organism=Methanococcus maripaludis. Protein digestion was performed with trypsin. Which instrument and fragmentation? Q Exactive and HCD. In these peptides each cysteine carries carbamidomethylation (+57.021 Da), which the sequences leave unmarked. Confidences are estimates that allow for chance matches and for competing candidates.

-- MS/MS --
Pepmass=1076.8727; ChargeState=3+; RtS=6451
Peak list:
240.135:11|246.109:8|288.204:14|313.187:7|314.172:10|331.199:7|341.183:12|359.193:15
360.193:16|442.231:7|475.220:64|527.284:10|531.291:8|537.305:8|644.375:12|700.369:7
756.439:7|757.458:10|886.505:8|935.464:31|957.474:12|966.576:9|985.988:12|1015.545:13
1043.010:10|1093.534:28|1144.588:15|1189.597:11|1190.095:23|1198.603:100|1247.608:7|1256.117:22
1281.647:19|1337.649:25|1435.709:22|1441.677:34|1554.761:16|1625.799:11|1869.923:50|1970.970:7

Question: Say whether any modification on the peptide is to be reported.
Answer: No reportable modification.

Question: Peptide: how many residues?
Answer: 28 residues long.

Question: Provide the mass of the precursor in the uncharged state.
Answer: 3227.596 Da, obtained as 3 × (m/z − 1.00728).

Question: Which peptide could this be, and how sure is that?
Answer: ISGTPVYDPITNTPFAICHEEEILNELR
Estimated probability: 99%
Competing matches: n/a

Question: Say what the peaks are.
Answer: 240.14: b3-H2O, 246.11: int. SGT, 288.20: y2, 331.20: a4, 341.18: b4-H2O, 359.19: b4, 360.19: int. PVY, 475.22: int. PVYD, 527.28: int. PITNT, 531.29: y4, 537.31: b6-H2O, 644.38: y5, 700.37: b7-H2O, 757.46: y6, 886.51: y7, 935.46: y15++, 985.99: y16++, 1015.55: y8, 1043.01: b19++, 1093.53: y18++, 1144.59: b11, 1189.60: y20-H2O++, 1190.10: y20-NH3++, 1198.60: y20++, 1247.61: y21-NH3++, 1256.12: y21++, 1281.65: y10, 1337.65: y22++, 1435.71: y24++, 1441.68: y11, 1554.76: y12, 1625.80: y13, 1869.92: y15, 1970.97: y16

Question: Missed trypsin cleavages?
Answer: The peptide contains none.

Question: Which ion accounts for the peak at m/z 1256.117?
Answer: The signal at m/z 1256.117 is annotated y21++: the last 21 residues (DPITNTPFAICHEEEILNELR), charge 2+.